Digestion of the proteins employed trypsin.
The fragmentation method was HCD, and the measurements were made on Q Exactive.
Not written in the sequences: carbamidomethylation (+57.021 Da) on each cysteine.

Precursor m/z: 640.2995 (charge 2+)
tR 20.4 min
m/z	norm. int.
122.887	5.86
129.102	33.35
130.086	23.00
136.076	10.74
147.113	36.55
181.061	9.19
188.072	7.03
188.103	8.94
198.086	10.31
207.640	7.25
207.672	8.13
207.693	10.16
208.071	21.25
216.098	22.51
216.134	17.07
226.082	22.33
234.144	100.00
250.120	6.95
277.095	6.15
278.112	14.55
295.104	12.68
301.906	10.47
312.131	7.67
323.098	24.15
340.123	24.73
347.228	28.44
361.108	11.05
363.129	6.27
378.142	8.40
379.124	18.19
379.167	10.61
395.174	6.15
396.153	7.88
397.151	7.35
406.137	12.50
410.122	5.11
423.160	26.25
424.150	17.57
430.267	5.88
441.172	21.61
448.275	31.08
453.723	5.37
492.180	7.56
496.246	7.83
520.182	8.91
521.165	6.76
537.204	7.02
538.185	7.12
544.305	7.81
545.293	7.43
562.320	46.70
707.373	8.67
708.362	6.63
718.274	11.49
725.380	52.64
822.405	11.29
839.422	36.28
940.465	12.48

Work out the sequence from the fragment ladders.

The precursor, m/z 640.2995 with charge state 2+, has neutral mass 1278.584 Da.

The y ions, taken from the C-terminus, build up from water plus a proton (19.018):
y1 147.113: +128.095 = K
y2 234.144: +87.031 = S
y3 347.228: +113.084 = L/I
y4 448.275: +101.047 = T
y5 562.320: +114.045 = N
y6 725.380: +163.060 = Y
y7 839.422: +114.042 = N
y8 940.465: +101.043 = T
From the last y ion to the intact peptide (MH+): 339.13 = an unresolved gap

The b series goes from the N-terminus, and its starting value is a proton (1.007):
b? 226.082: +225.075 = an unresolved gap
b? 340.123: +114.041 = N
b? 441.172: +101.049 = T
b? 718.274: +277.102 = a gap consistent with N + Y

Sequence with mass gaps: [225.075 Da]NTNYNTLSK. Read L as L or I.

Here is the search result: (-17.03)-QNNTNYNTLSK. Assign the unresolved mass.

The gap of 225.075 is (-17.03)-QN, calculated 225.075.
Whole peptide: calculated 1278.584 Da, measured 1278.584.

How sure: very high, 99%
Marked peaks: 147.11 y1; 234.14 y2; 347.23 y3; 448.28 y4; 562.32 y5; 725.38 y6; 839.42 y7; 940.47 y8; 226.08 b2; 340.12 b3; 441.17 b4; 718.27 b6; 129.10 y1-H2O; 130.09 y1-NH3; 216.13 y2-H2O; 430.27 y4-H2O; 544.31 y5-H2O; 545.29 y5-NH3; 707.37 y6-H2O; 708.36 y6-NH3; 822.41 y7-NH3; 208.07 b2-H2O; 323.10 b3-NH3; 423.16 b4-H2O; 424.15 b4-NH3; 537.20 b5-H2O; 538.19 b5-NH3; 198.09 a2; 312.13 a3; 188.10 NT-CO internal; 216.10 NT internal; 250.12 NY-CO internal; 278.11 NY internal; 136.08 imm. Y